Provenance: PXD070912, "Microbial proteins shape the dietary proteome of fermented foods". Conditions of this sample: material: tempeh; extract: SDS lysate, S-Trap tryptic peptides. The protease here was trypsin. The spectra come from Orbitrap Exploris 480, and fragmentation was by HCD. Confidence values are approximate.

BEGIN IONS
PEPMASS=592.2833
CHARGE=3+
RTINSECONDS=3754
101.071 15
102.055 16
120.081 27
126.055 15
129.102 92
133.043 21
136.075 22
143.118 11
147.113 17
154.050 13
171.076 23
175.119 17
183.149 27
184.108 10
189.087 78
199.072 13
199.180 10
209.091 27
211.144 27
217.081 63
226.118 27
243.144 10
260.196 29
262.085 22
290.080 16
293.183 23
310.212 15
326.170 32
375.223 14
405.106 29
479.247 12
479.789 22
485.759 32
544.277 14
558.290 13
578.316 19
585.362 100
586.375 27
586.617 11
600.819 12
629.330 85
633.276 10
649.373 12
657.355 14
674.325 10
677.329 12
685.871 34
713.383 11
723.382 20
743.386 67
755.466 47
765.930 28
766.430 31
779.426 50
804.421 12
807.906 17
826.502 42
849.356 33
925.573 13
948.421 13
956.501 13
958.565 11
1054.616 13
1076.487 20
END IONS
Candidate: C(cam)EDIGIQIDDDGIRR - high, 99%
Modified residues: carbamidomethylation on C1
Molecular formula: C71H119N23O28S
Theoretical neutral mass: 1773.8316 Da
Mass error: -2.0 ppm
Backbone bonds with an ion: 7 of 14
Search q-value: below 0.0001
Order not fixed by the main ion series: Q7-R14
Assignments: imm Q (101.071), imm E (102.055), a1 (133.043), y1 (175.119), a2 (262.085), b2 (290.080), b3 (405.106), y9 2+ (544.277), y10 2+ (600.819), y11 2+ (629.330), y12 2+ (685.871), y13 2+ (743.386), y14 2+ (807.906)